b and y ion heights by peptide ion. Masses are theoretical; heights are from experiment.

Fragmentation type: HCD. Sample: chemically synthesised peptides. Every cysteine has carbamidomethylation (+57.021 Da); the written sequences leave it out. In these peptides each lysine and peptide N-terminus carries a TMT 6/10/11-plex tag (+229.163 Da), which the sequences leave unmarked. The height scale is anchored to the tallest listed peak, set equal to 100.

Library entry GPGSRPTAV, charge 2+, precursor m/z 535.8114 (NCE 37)
342.703:100 "b5++"
287.192:38 "b1"
784.431:37 "y8"
387.224:29 "y4"
528.298:29 "b4"
477.272:24 "b8++"
441.266:21 "b3"
189.123:19 "y2"
441.753:13 "b7++"
684.399:9 "b5"
118.086:7 "y1"
392.719:5 "y8++"
290.171:3 "y3"
630.357:3 "y6"
687.378:3 "y7"
391.230:2 "b6++"

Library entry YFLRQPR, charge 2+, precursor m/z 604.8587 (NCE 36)
393.234:100 "b1"
272.172:98 "y2"
540.302:98 "b2"
175.119:86 "y1"
405.247:83 "b4++"
653.386:77 "b3"
809.487:69 "b4"
400.230:60 "y3"
469.276:58 "b5++"
816.484:42 "y6"
937.546:29 "b5"
556.331:22 "y4"
669.415:22 "y5"
408.746:10 "y6++"
335.211:4 "y5++"

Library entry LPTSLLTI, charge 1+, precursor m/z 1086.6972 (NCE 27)
854.555:100 "b6"
343.254:82 "b1"
741.471:73 "b5"
744.450:63 "y7"
955.603:54 "b7"
628.387:28 "b4"
541.355:15 "b3"
440.307:4 "b2"
233.150:1 "y2"
346.234:1 "y3"

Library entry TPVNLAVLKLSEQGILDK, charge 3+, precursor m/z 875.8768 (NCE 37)
331.218:100 "b1"
376.276:98 "y1"
1148.206:37 "y17++"
697.960:33 "b9++"
1118.625:28 "y8"
774.492:26 "y5"
604.387:25 "y3"
754.466:21 "b5"
862.540:19 "b12++"
491.303:18 "y2"
616.358:14 "y9++"
641.382:14 "b4"
825.503:14 "b6"
936.582:14 "y13++"
955.080:14 "b14++"
1125.677:14 "b17++"
717.471:12 "y4"
902.551:12 "y6"
924.572:12 "b7"
794.987:11 "y10++"
851.529:11 "y11++"
926.569:11 "b13++"
1011.622:11 "b15++"
1231.710:11 "y9"
798.018:9 "b11++"
993.124:9 "y14++"
1031.593:9 "y7"
527.339:7 "b3"
901.064:7 "y12++"
1037.656:7 "b8"
1050.146:5 "y15++"

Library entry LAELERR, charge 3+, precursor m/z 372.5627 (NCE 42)
175.119:100 "y1"
343.254:78 "b1"
414.291:62 "b2"
543.334:29 "b3"
166.114:27 "y2++"
287.177:16 "y4++"
387.217:14 "y6++"
331.220:6 "y2"
773.426:4 "y6"
230.635:3 "y3++"
351.698:3 "y5++"
656.418:3 "b4"
460.263:2 "y3"
573.347:2 "y4"
702.389:1 "y5"

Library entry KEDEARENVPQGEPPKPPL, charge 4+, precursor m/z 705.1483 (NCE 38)
326.207:100 "y3"
439.289:89 "y6++"
229.155:62 "y2"
647.674:37 "b13+++"
751.432:32 "y12++"
877.571:31 "y6"
971.008:28 "b13++"
585.653:26 "b11+++"
604.660:26 "b12+++"
416.252:21 "b3++"
715.886:21 "b8++"
780.518:19 "y5"
765.420:18 "b9++"
683.465:17 "y4"
542.967:14 "b10+++"
906.486:13 "b12++"
477.593:10 "b8+++"
510.616:10 "b9+++"
877.976:9 "b11++"
680.025:6 "b14+++"
390.763:5 "y5++"
358.739:4 "b2++"
480.774:4 "b4++"
658.864:4 "b7++"
294.218:3 "b1++"
516.292:3 "b5++"
587.428:3 "b1"
594.343:3 "b6++"
960.540:3 "b4"
396.564:2 "b6+++"
439.579:2 "b7+++"
813.946:2 "b10++"
132.102:1 "y1"
1063.635:1 "y8"

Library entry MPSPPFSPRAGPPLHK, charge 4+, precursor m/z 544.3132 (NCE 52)
376.276:100 "y1"
361.211:99 "b1"
545.295:59 "b3"
513.335:41 "y2"
257.171:19 "y2++"
677.861:18 "b11++"
613.831:12 "b9++"
458.263:10 "b2"
649.350:5 "b10++"
723.471:5 "y4"
626.419:4 "y3"
410.766:3 "y5++"
600.326:3 "b15+++"
886.469:3 "b6"
973.501:3 "b7"
601.372:2 "y9++"
644.888:2 "y10++"
718.422:2 "y11++"
766.949:2 "y12++"
820.524:2 "y5"
313.713:1 "y3++"
474.795:1 "y7++"

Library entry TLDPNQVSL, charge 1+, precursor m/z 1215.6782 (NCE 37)
559.329:100 "b3"
331.218:25 "b1"
444.302:15 "b2"
898.483:10 "b6"
770.425:8 "b5"
997.552:2 "b7"
656.382:1 "b4"

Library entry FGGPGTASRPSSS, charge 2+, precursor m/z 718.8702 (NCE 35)
530.790:100 "b9++"
377.239:63 "b1"
377.167:60 "y4"
491.282:43 "b3"
434.260:30 "b2"
1060.502:30 "y12"
746.403:17 "b6"
666.349:16 "b12++"
817.441:14 "b7"
946.459:14 "y10"
645.356:11 "b5"
1003.480:10 "y11"
904.473:9 "b8"
193.082:7 "y2"
622.833:7 "b11++"
691.337:6 "y7"
533.268:5 "y5"
620.300:5 "y6"
280.114:4 "y3"
849.406:3 "y9"
579.317:2 "b10++"
588.334:2 "b4"
792.385:2 "y8"
473.733:1 "y10++"

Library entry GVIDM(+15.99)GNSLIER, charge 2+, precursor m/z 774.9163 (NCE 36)
614.371:100 "b4"
175.119:68 "y1"
386.260:65 "b2"
287.192:39 "b1"
499.344:37 "b3"
788.426:23 "y7"
530.330:11 "y4"
304.162:8 "y2"
417.246:7 "y3"
617.362:7 "y5"
935.461:7 "y8"
731.405:5 "y6"
1019.503:5 "b8"
761.406:3 "b5"
1132.587:3 "b9"
818.428:2 "b6"
932.471:2 "b7"
1163.573:2 "y10"
1374.714:2 "b11"
1245.671:1 "b10"

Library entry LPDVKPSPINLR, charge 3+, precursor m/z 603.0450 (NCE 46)
343.254:100 "b1"
796.468:88 "y7"
555.334:78 "b3"
175.119:65 "y1"
506.334:60 "b5++"
626.901:22 "y9++"
598.376:21 "b7++"
612.383:21 "y5"
732.940:19 "y11++"
288.203:16 "y2"
654.402:13 "b4"
699.415:9 "y6"
577.366:7 "y8++"
402.246:6 "y3"
440.307:4 "b2"
1153.725:4 "y8"
554.860:3 "b6++"
684.414:3 "y10++"
1252.794:3 "y9"
1367.821:3 "y10"
703.445:2 "b9++"
760.466:2 "b10++"

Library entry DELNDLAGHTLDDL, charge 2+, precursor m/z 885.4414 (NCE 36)
816.394:100 "b5"
1057.536:63 "b8"
1000.515:37 "b7"
929.478:33 "b6"
597.801:26 "b9++"
648.325:25 "b10++"
345.197:17 "b1"
474.240:17 "b2"
587.324:11 "b3"
762.381:11 "b12++"
819.894:11 "b13++"
701.367:10 "b4"
648.825:9 "y12++"
713.346:5 "y6"
770.368:4 "y7"
475.240:3 "y4"
841.405:3 "y8"
247.129:2 "y2"
362.156:2 "y3"
704.867:2 "b11++"
1194.595:2 "b9"
132.102:1 "y1"
576.288:1 "y5"
954.489:1 "y9"

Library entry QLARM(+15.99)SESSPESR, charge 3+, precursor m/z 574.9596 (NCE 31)
262.151:100 "y2"
731.364:85 "b11++"
574.800:31 "b8++"
662.310:19 "y6"
175.119:16 "y1"
349.729:14 "b4++"
618.316:13 "b9++"
531.284:9 "b7++"
774.880:9 "b12++"
488.246:7 "y4"
878.385:7 "y8"
791.353:6 "y7"
471.313:5 "b2"
542.350:5 "b3"
358.229:4 "b1"
683.325:4 "y12++"
244.627:3 "y4++"
423.247:3 "b5++"
1025.420:2 "y9"